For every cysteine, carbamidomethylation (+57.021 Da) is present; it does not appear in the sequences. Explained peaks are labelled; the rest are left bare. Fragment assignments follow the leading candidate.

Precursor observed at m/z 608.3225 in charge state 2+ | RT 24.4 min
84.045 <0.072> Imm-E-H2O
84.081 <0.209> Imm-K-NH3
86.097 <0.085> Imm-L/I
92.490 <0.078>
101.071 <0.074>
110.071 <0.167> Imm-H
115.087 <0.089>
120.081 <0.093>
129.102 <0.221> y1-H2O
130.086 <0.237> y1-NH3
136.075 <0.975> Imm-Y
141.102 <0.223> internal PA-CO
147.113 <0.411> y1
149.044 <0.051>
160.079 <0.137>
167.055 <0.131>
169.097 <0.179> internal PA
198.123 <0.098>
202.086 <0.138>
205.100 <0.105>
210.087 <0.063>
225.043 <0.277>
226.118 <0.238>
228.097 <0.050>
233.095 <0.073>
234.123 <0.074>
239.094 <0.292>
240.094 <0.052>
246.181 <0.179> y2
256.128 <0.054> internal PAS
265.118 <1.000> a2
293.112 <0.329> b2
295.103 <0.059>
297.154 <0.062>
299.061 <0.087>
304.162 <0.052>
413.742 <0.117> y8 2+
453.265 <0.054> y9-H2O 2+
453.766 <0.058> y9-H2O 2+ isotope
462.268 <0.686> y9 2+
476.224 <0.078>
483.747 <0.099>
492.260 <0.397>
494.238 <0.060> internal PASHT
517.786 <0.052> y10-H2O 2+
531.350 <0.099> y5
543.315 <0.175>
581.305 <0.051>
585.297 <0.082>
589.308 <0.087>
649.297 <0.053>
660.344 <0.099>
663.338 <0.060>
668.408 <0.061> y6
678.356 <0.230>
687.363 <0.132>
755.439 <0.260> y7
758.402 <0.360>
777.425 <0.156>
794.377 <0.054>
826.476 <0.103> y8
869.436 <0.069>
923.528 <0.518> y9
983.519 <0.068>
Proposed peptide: YEPASHTLAVK (firm)
Modifications: none | Molecular formula: C55H86N14O17 | Precursor mass error: +0.7 ppm | Cleavages seen: 7 of 10 | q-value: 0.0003 | Protein: Protein disulfide-isomerase A4 (PDIA4, A0A671WKI0) | Location: 362-372 | Organism: Sparus aurata | Measured neutral mass: 1214.630 Da

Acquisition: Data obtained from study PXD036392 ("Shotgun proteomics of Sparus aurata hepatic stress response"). The biological source of the sample is Sparus aurata. Conditions of this sample: material: liver; trial: hypoxia; time: 48 h. Digestion protease: trypsin. The data come from Q Exactive.